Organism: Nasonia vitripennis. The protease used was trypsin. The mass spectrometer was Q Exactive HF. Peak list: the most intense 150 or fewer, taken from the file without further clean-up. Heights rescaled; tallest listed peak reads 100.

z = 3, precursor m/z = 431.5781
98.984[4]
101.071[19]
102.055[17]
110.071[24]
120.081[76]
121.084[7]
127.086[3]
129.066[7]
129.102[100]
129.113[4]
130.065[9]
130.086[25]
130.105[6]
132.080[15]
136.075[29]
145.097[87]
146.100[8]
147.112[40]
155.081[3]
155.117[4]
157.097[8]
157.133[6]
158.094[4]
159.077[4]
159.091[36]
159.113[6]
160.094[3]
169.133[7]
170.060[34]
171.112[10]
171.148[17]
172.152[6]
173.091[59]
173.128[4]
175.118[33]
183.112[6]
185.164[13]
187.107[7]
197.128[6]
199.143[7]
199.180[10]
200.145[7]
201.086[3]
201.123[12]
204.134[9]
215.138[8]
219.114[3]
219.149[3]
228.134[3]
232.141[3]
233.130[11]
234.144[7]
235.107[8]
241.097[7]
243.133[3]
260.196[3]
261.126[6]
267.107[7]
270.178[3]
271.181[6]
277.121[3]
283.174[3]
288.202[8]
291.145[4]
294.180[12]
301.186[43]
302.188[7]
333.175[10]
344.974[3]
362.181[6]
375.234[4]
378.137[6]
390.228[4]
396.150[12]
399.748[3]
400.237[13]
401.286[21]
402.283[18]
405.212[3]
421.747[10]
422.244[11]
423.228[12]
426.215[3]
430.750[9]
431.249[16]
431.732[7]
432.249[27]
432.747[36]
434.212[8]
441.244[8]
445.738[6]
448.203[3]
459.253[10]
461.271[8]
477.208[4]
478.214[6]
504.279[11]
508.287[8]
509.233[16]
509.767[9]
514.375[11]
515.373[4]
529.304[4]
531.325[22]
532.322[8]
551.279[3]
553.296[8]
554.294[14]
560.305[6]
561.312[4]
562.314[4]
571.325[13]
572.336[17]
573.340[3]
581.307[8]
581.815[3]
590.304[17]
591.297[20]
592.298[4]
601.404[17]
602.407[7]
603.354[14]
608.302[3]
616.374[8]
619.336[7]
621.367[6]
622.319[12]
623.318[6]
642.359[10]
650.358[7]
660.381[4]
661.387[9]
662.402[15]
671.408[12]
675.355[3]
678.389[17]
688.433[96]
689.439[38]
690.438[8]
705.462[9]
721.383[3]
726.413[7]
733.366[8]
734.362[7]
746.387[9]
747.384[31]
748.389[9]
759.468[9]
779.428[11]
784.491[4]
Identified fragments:
147.112 → y1
204.134 → y2
301.186 → y3
459.253 → y5
572.336 → y6
671.408 → y7
784.491 → y8
461.271 → y9 2+
243.133 → b2
509.233 → b4
622.319 → b5
721.383 → b6
129.102 → y1-H2O
130.086 → y1-NH3
187.107 → y2-NH3
283.174 → y3-H2O
441.244 → y5-H2O
581.307 → y11-H2O 2+
215.138 → a2
102.055 → imm. E
110.071 → imm. H
302.188 → y3 M+1
573.340 → y6 M+1
623.318 → b5 M+1
Match: IEEHIVIGTPGK, probability 0.99
PTMs: none; Chemical formula: C58H97N15O18; Precursor mass error: -0.9 ppm; Explained intensity: 21%; Order not fixed by the main ion series: I1-E2, G8-T9
Apparently also in the isolation window: TASSIILR/2 at m/z 430.76, with b2 173.091, y1 175.118, y2 288.202, y3 401.286, y5 601.404, y6 688.433, y7 759.468